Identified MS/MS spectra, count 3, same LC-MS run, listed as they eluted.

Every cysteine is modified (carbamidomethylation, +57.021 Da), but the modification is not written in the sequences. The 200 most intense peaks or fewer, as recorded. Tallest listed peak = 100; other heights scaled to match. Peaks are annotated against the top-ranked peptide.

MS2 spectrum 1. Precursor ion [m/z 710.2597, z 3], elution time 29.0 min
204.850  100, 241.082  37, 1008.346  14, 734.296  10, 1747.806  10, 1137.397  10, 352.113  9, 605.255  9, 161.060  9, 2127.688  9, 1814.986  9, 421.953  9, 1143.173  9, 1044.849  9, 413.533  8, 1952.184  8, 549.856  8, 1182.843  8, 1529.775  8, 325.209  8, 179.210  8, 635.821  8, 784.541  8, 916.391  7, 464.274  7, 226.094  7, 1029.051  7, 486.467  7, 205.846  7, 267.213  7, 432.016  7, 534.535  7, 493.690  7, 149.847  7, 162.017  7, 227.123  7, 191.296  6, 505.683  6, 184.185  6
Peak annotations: 605.255 = y5; 734.296 = y6 +E; 1008.346 = b8; 1137.397 = b9 +E
Peptide call: KM[Oxidation]DDDEEEEEEEEERGD
Posterior probability: 0.90
Modifications: oxidation on M2
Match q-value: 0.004
Residues the ladder does not order: K1-E8, E13-D17

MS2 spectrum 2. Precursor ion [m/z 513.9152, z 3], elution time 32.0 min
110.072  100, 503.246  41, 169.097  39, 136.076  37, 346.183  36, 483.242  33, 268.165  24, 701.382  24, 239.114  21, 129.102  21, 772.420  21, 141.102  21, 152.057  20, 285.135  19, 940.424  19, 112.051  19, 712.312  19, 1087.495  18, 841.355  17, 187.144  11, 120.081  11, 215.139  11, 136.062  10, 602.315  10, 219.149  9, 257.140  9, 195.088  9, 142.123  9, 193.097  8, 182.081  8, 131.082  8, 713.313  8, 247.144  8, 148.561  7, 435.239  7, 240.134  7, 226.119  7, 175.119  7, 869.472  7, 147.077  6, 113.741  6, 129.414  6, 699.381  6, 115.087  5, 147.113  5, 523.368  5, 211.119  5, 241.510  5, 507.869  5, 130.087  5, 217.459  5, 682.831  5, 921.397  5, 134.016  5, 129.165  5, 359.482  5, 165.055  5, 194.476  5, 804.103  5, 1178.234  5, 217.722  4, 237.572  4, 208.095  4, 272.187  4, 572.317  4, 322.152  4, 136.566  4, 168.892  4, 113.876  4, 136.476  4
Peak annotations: 175.119 = y1 +R; 346.183 = y3 +GN; 483.242 = y4 +H; 712.312 = y7 +GGD; 841.355 = y8 +E; 940.424 = y9 +V; 1087.495 = y10 +F; 215.139 = b2 +IT; 699.381 = b6; 435.239 = b4-H2O; 187.144 = a2; 110.072 = imm H; 120.081 = imm F; 713.313 = y7 isotope
Peptide call: ITTHFVEGGDHGNR
Posterior probability: 0.99
Modifications: none
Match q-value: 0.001
Residues the ladder does not order: I1-T2, T3-H4, G8-D10, G12-N13

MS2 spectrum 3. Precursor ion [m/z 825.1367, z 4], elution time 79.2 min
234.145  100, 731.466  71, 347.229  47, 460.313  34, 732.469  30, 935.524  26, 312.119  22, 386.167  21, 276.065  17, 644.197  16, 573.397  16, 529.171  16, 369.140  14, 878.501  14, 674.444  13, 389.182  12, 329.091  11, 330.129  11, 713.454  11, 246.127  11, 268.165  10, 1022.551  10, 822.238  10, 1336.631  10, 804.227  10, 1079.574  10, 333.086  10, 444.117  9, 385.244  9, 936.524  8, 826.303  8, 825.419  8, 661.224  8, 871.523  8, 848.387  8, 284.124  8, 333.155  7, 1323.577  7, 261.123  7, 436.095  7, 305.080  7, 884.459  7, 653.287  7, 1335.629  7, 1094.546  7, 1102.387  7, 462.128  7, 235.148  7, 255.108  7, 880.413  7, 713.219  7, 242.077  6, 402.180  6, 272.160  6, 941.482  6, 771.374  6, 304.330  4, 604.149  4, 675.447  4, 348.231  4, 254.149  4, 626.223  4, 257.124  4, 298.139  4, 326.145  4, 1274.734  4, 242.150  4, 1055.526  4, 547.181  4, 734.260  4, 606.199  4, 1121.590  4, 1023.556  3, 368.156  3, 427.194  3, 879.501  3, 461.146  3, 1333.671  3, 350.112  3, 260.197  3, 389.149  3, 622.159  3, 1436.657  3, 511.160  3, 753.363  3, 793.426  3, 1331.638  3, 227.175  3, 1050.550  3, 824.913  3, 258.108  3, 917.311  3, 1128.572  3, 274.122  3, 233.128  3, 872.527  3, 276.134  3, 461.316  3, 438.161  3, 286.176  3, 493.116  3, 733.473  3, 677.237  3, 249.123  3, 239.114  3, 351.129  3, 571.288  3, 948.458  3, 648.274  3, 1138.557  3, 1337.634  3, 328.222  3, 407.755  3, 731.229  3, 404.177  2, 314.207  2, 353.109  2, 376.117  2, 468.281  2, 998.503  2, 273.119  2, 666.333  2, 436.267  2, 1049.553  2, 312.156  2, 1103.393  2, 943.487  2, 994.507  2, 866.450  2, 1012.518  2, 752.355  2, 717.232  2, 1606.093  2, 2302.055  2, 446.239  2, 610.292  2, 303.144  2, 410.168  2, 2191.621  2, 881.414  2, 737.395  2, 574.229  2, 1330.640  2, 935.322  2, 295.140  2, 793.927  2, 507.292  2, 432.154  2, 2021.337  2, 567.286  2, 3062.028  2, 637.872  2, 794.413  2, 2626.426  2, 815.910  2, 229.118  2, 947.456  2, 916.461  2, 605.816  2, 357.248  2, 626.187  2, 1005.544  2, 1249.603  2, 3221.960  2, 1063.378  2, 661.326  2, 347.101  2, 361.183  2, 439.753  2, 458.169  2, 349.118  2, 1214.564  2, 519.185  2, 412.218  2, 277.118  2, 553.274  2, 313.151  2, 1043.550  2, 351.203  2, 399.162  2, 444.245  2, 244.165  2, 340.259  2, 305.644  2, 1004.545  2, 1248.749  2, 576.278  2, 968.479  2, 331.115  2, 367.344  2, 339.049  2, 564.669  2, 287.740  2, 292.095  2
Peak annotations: 234.145 = y2 +SK; 347.229 = y3 +I; 460.313 = y4 +L; 573.397 = y5 +L; 674.444 = y6 +T; 731.466 = y7 +G; 878.501 = y8 +M[Oxidation]; 439.753 = y8++; 935.524 = y9 +G; 1022.551 = y10 +S; 1079.574 = y11 +G; 330.129 = b3 +EAE; 547.181 = b5 +GC; 822.238 = b7 +DC; 935.322 = b8 +L; 1063.378 = b9 +Q; 713.454 = y7-H2O; 407.755 = y8-CH4SO++; 871.523 = y9-CH4SO; 1004.545 = y10-H2O; 1333.671 = y15-H2O; 943.487 = y20-NH3++; 312.119 = b3-H2O; 369.140 = b4-H2O; 529.171 = b5-H2O; 644.197 = b6-H2O; 804.227 = b7-H2O; 917.311 = b8-H2O; 1102.387 = b10-H2O; 519.185 = a5; 227.175 = internal LL; 239.114 = internal TH; 242.150 = internal LQ; 246.127 = internal CL-CO; 254.149 = internal GTL-H2O; 258.108 = internal AEG; 272.160 = internal GTL; 273.119 = internal GGGT; 274.122 = internal CL; 276.065 = internal CD; 276.134 = internal FQ; 292.095 = internal SGM[Oxidation]; 314.207 = internal LIS; 326.145 = internal THS; 328.222 = internal TLL; 329.091 = internal EGC-H2O; 333.086 = internal GCD; 333.155 = internal QGF; 340.259 = internal LLI; 347.101 = internal EGC; 349.118 = internal GSGM[Oxidation]; 385.244 = internal GTLL; 389.149 = internal DCL; 402.180 = internal CLQ; 436.095 = internal CDC; 446.239 = internal LQGF; 462.128 = internal EGCD; 493.116 = internal GCDC; 235.148 = y2 isotope; 348.231 = y3 isotope; 461.316 = y4 isotope; 675.447 = y6 isotope; 732.469 = y7 isotope; 733.473 = y7 2nd isotope; 872.527 = y9-CH4SO isotope; 879.501 = y8 isotope; 936.524 = y9 isotope; 1005.544 = y10-H2O isotope; 1023.556 = y10 isotope; 1103.393 = b10-H2O isotope
Peptide call: EAEGCDCLQGFQLTHSLGGGTGSGM[Oxidation]GTLLISK
Posterior probability: 0.90
Modifications: oxidation on M25
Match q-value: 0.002
Residues the ladder does not order: E1-E3, G4-C5, D6-C7, G10-T21, S31-K32

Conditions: Digestion enzyme: trypsin. Instrument of acquisition: Q Exactive.